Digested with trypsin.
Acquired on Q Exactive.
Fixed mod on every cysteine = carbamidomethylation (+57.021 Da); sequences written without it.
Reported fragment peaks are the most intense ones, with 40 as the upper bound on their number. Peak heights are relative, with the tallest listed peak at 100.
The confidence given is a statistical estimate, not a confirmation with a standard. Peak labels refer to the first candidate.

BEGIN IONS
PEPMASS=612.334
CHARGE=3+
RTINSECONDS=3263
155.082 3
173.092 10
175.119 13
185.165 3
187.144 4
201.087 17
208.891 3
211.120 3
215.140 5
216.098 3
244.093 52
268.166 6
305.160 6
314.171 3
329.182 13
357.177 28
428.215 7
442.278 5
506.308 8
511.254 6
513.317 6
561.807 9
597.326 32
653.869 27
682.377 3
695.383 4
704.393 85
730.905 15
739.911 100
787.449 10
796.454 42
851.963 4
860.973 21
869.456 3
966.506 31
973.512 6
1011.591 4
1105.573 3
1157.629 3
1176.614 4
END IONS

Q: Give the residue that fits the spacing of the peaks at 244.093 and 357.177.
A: The difference is 113.084, which corresponds to leucine or isoleucine (L/I), residue mass 113.084.

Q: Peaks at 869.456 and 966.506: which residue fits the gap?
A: Peak-to-peak difference 97.050; matches proline (P), residue mass 97.053.

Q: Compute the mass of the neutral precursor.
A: First m/z − 1.00728, then × 3: 1833.980 Da.

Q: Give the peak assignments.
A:
175.119: y(1)
506.308: y(4)
869.456: y(7)
966.506: y(8)
561.807: y(9)++
597.326: y(10)++
653.869: y(11)++
704.393: y(12)++
739.911: y(13)++
796.454: y(14)++
860.973: y(15)++
244.093: b(2)
357.177: b(3)
428.215: b(4)
305.160: y(2)-NH3
1105.573: y(9)-NH3
1176.614: y(10)-NH3
730.905: y(13)-H2O++
787.449: y(14)-H2O++
851.963: y(15)-H2O++
511.254: b(5)-H2O
216.098: a(2)
329.182: a(3)
155.082: int AT-H2O
173.092: int AT
187.144: int TI-CO
201.087: int AE
215.140: int TI
314.171: int ELA
442.278: int TIAR

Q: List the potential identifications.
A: [Carbamyl]-AELATIARPYAEALFR
Probability correct: 85%
Runners-up: none close

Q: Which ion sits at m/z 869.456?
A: m/z: 869.456 | Ion: y(7) | Description: the last 7 residues (YAEALFR), charge 1+

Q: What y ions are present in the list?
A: y1, y4, y7, y8, y9, y10, y11, y12, y13, y14 and y15.

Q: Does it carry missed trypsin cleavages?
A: None.